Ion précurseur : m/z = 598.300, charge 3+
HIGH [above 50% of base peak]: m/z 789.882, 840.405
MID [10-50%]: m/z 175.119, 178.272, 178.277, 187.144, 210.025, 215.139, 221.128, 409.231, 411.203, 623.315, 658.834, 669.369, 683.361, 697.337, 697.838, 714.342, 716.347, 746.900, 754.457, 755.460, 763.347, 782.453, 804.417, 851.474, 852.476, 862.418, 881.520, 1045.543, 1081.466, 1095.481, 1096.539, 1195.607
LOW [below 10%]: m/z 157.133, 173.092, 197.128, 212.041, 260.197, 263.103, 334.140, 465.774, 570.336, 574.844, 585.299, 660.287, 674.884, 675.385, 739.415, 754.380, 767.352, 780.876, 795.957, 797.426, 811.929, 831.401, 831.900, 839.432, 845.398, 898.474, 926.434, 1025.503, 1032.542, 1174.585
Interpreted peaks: 789.882 y13^2, 840.405 y14^2, 716.347 y12^2, 658.834 y11^2, 187.144 a2, 215.139 b2, 623.315 y10^2, 1045.543 y8, 780.876 y13-18^2, 260.197 y2, 1174.585 y9, 898.474 y7, 831.900 y14-18^2 iso1, 797.426 y6, 263.103 int(FD), 767.352 b13^2, 334.140 int(FDA), 197.128 b2-18, 831.401 y14-18^2
Proposed peptide: ITFDAAEFTHRDELK (prob. 0.99)
Elemental formula: C80H121N21O26
Theoretical neutral mass: 1791.8792 Da
Explained intensity: 42%
Bonds covered: 10 of 14
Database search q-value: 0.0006
Precursor neutral mass: 1791.878 Da
Residues whose order the peaks leave open: H10-E13, L14-K15

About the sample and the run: The analysed material came from Saccharomyces cerevisiae. BS3-crosslinked complex, glycerol gradient purified, acetone precipitated, reduced, alkylated, LysC/trypsin digested, C18 StageTip desalted, Superdex 30 SEC fractionated; nanoLC-MS/MS on Orbitrap Fusion Lumos. Sample conditions: run type: fraction series; material: purified MCM2-7 double hexamer-Sld3/Sld7 protein complex; treatment: BS3 crosslinking; dose: 5 mM BS3; extract: tryptic peptides, size exclusion enriched crosslinked peptides; fraction: SEC fraction 10. The proteins underwent trypsin digestion. Analysis was carried out on Orbitrap Fusion Lumos.